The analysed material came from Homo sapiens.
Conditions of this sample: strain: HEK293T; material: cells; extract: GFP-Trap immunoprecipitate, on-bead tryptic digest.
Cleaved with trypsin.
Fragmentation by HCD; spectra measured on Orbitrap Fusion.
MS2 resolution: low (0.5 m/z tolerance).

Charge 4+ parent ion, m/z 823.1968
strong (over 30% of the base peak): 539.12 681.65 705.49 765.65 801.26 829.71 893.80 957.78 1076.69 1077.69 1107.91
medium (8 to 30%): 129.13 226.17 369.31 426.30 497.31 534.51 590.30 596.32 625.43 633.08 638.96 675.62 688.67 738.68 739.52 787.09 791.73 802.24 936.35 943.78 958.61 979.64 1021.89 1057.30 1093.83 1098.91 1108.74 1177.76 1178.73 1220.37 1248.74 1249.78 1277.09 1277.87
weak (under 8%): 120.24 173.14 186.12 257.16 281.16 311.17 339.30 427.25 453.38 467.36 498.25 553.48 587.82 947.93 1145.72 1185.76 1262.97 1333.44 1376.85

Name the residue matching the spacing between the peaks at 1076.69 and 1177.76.
With a residue mass of 101.05, threonine (T) matches the gap of 101.07.

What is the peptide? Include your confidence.
RQRHELLLGAGSGPGAGQQQATPGALLQAGPPR
Match probability: 0.99

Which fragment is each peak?
* 369.31 = y(3)
* 426.30 = y(4)
* 497.31 = y(5)
* 625.43 = y(6)
* 979.64 = y(10)
* 1076.69 = y(11)
* 539.12 = y(11)++
* 1177.76 = y(12)
* 1248.74 = y(13)
* 1376.85 = y(14)
* 467.36 = b(7)++
* 587.82 = b(10)++
* 688.67 = b(13)++
* 765.65 = b(15)++
* 801.26 = b(16)++
* 534.51 = b(16)+++
* 829.71 = b(17)++
* 553.48 = b(17)+++
* 893.80 = b(18)++
* 596.32 = b(18)+++
* 957.78 = b(19)++
* 638.96 = b(19)+++
* 1021.89 = b(20)++
* 681.65 = b(20)+++
* 1057.30 = b(21)++
* 705.49 = b(21)+++
* 1107.91 = b(22)++
* 1220.37 = b(25)++
* 1277.09 = b(26)++
* 1333.44 = b(27)++
* 129.13 = a(1)
* 257.16 = a(2)
* 427.25 = y(4) isotope
* 498.25 = y(5) isotope
* 1077.69 = y(11) isotope
* 1178.73 = y(12) isotope
* 1249.78 = y(13) isotope